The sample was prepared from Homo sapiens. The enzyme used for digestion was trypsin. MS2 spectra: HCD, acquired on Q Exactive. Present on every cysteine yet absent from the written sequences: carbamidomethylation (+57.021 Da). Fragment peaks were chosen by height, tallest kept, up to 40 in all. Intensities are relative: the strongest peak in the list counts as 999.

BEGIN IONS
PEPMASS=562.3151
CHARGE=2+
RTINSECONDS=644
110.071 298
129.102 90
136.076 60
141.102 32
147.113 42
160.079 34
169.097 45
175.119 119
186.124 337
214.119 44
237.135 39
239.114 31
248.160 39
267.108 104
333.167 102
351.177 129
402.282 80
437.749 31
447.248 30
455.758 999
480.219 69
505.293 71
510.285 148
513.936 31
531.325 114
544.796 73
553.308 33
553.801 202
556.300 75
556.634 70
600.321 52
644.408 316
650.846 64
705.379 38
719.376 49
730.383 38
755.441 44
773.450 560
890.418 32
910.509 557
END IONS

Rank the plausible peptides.
NVHELEKVR, confident, 99%

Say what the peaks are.
110.071: immonium H | 175.119: y1 | 186.124: a2 | 214.119: b2 | 237.135: int VH | 239.114: int HE-28 | 267.108: int HE | 333.167: b3-18 | 351.177: b3 | 402.282: y3 | 447.248: y7-17^2 | 455.758: y7^2 | 480.219: b4 | 505.293: y8^2 | 531.325: y4 | 553.308: prec-18^2 | 553.801: prec-17^2 | 644.408: y5 | 755.441: y6-18 | 773.450: y6 | 910.509: y7